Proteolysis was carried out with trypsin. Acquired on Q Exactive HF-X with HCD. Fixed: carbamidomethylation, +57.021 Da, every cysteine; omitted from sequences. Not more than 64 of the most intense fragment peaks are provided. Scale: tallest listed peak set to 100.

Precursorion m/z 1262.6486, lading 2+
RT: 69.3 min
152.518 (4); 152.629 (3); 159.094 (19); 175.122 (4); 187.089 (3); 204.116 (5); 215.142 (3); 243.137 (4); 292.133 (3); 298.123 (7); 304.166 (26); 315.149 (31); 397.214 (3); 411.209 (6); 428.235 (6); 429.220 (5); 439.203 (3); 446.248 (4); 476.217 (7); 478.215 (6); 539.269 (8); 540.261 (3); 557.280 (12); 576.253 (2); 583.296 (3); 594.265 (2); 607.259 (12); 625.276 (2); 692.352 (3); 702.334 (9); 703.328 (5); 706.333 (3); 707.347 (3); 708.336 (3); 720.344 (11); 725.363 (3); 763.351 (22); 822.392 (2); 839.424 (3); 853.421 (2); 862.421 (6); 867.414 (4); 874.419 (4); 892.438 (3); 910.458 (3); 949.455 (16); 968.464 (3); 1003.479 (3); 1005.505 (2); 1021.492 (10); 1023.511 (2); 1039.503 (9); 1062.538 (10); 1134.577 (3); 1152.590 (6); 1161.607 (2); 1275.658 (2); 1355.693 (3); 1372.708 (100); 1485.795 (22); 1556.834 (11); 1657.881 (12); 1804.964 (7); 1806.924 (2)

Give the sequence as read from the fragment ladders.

The 2+ precursor at m/z 1262.6486 corresponds to a neutral mass of 2523.283 Da.

y-ion ladder, read starting at the C-terminus, from H2O plus a proton (19.018):
y1 175.122: +156.104 = R
y2 304.166: +129.044 = E
y4 476.217: +172.051 = a gap consistent with D + G
y5 607.259: +131.042 = M
y6 706.333: +99.074 = V
y7 763.351: +57.018 = G
y8 862.421: +99.070 = V
y9 949.455: +87.034 = S
y10 1062.538: +113.083 = L/I
y11 1161.607: +99.069 = V
y12 1275.658: +114.051 = N
y13 1372.708: +97.050 = P
y14 1485.795: +113.087 = L/I
y15 1556.834: +71.039 = A
y16 1657.881: +101.047 = T
y17 1804.964: +147.083 = F
Beyond the last y ion, up to the whole peptide (MH+): 719.33 = residues left unassigned

Starting from a proton (1.007), the b series reads from the N-terminus:
b2 243.137: +242.130 = a gap consistent with E + L/I, or K + N
b3 429.220: +186.083 = W
b4 557.280: +128.060 = Q
b5 720.344: +163.064 = Y
b6 867.414: +147.070 = F
b7 968.464: +101.050 = T
b8 1039.503: +71.039 = A
b9 1152.590: +113.087 = L/I

What the steps support is [242.130]WQYFTALPNVLSVGVM[172.051]ER; they leave the rest open. Read L as L or I.

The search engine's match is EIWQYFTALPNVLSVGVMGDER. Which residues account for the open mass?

- EI: calculated 242.127, observed 242.130
- GD: calculated 172.048, observed 172.051
Whole peptide: calculated 2523.247 Da, measured 2523.283.

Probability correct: 0.99
Explained peaks: 1372.708 y13+, 315.149 int(WQ), 304.166 y2+, 763.351 y7+, 1485.795 y14+, 159.094 imm W, 949.455 y9+, 557.280 b4+, 1657.881 y16+, 607.259 y5+, 720.344 b5+, 1556.834 y15+, 1062.538 y10+, 1021.492 b8-H2O+, 1039.503 b8+, 702.334 b5-H2O+, 539.269 b4-H2O+, 1804.964 y17+, 476.217 y4+, 478.215 int(WQY), 428.235 int(IWQ), 411.209 b3-H2O+, 1152.590 b9+, 862.421 y8+, 429.220 b3+, 867.414 b6+, 175.122 y1+, 243.137 b2+, 292.133 int(QY), 1134.577 b9-H2O+, 968.464 b7+, 215.142 a2+, 706.333 y6+, 692.352 a5+, 1355.693 y13-NH3+, 439.203 int(QYF), 839.424 a6+, 1161.607 y11+, 1275.658 y12+